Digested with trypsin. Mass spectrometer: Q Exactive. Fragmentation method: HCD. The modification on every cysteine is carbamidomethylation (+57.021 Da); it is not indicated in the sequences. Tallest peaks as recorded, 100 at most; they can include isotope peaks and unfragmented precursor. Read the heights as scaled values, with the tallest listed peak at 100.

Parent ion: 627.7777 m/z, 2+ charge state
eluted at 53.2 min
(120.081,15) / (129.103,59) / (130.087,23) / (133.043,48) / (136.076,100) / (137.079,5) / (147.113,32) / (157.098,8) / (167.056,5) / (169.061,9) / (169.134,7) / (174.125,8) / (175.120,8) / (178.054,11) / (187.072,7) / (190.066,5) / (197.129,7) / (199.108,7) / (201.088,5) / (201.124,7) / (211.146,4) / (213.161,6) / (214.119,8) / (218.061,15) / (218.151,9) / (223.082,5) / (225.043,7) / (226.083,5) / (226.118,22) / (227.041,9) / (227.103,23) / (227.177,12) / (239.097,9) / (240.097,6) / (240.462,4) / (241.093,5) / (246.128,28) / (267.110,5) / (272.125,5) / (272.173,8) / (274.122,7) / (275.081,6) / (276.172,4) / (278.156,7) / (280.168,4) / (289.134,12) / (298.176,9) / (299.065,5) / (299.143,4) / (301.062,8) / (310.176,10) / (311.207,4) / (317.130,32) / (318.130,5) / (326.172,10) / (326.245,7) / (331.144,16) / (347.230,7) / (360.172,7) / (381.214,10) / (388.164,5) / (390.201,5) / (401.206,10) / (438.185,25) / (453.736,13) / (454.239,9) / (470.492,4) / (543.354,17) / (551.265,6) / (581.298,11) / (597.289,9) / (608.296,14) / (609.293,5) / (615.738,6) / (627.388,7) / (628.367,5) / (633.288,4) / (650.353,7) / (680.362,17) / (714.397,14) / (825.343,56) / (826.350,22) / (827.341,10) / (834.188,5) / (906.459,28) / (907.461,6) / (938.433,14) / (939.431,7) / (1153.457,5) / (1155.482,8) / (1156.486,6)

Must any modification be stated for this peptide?
No modification to report.

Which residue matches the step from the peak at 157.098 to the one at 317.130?
Observed 160.032, residue mass 160.031, matched to cysteine (C) with carbamidomethylation.

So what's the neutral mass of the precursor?
1253.541 Da, the result of (m/z minus 1.00728) times 2.

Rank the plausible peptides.
VGCIGCGLCMK - firm

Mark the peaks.
129.103 is a2; 130.087 is y1-NH3; 133.043 is immonium C(cam); 147.113 is y1; 157.098 is b2; 275.081 is internal GCG; 278.156 is y2; 289.134 is a3; 317.130 is b3; 318.130 is b3 13C; 331.144 is internal GCI; 388.164 is internal GCIG; 438.185 is y3; 551.265 is y4; 608.296 is y5; 825.343 is y7; 826.350 is y7 13C; 938.433 is y8; 939.431 is y8 13C; 1155.482 is y10; 1156.486 is y10 13C
Probably co-isolated: EGYPEVAEAYK [z=2] - 187.072 is b2; 310.176 is y2; 381.214 is y3; 581.298 is y5; 680.362 is y6; 906.459 is y8